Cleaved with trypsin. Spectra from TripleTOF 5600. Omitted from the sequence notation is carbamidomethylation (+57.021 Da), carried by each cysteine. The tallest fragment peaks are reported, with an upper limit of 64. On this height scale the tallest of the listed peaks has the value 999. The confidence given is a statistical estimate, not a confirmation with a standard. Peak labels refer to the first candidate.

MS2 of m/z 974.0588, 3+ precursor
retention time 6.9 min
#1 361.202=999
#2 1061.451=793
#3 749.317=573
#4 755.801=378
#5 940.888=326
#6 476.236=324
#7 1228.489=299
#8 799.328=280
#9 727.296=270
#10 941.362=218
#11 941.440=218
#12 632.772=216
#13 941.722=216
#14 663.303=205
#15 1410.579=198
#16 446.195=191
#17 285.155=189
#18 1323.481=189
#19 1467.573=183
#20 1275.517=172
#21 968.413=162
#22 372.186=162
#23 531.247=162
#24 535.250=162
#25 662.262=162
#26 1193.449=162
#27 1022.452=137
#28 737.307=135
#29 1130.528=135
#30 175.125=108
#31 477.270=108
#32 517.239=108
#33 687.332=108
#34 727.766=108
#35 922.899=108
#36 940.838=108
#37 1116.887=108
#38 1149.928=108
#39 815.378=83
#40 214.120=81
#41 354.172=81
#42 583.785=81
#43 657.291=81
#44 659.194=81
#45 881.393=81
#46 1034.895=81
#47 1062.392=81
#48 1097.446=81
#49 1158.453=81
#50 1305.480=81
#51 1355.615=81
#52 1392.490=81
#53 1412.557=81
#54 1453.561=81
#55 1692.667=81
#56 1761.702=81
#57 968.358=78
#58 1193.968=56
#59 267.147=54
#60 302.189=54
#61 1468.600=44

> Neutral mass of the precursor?
Computed: 2919.155 Da. Method: (m/z − 1.00728) × 3.

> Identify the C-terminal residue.
R, arginine.

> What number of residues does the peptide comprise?
A total of 28 residues.

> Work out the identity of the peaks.
y2 +WR = 361.202; y6 = 749.317; y9 +PSQ = 1061.451; y12 +PQS[+79.9663] = 1453.561; y12++ = 727.296; y13++ +G = 755.801; y14++ +S = 799.328; y17++ +GPE = 940.888; y19++ +TS = 1034.895; y21++ +DD = 1149.928; y22++ +S = 1193.449; b3 +AAA = 214.120; b4 +A = 285.155; b5 +S = 372.186; b6 +Y = 535.250; b8 +SD = 737.307; b12 = 1097.446; b15 +PES = 1410.579; b16 +G = 1467.573; b18 +PQ = 1692.667; y12-H3PO4 = 1355.615; b4-H2O = 267.147; b5-H2O = 354.172; b6-H2O = 517.239; b19-H3PO4 = 1761.702

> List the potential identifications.
- AAAASYSDDTSGPESGPQS[+79.9663]PSQSGEDWR: 98%

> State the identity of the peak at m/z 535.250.
The ion b6 gives the peak at m/z 535.250; it corresponds to the first 6 residues (AAAASY), charge 1+.

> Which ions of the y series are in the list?
y2, y6, y9, y12, y13, y14, y17, y19, y21 and y22.